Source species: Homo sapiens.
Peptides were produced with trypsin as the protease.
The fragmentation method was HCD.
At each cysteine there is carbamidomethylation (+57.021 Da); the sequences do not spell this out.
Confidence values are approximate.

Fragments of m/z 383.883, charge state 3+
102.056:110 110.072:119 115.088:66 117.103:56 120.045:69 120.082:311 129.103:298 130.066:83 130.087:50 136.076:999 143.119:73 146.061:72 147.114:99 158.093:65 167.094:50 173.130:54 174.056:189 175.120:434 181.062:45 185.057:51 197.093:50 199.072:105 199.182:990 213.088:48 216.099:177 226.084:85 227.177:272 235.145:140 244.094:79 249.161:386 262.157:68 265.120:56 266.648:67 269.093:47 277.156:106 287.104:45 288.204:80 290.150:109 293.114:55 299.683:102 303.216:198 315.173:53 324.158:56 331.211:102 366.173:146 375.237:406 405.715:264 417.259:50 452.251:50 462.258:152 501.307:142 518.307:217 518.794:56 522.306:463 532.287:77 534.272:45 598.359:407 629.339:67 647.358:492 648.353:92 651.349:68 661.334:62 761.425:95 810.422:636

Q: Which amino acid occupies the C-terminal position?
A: R = arginine.

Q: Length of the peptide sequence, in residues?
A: 9 residues.

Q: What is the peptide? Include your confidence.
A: LLIYDN[Deamidated]NKR [95%]; alternatively LLIYDNN[Deamidated]KR [5%]

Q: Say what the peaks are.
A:
y1 175.120
y2 303.216
y3 417.259
y4 532.287
y4^2 266.648
y5^2 324.158
b2 227.177
y1-17 158.093
a2 199.182
imm Y 136.076

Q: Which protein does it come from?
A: Immunoglobulin lambda variable 1-51 (IGLV1-51, P01701), residues 66 to 74.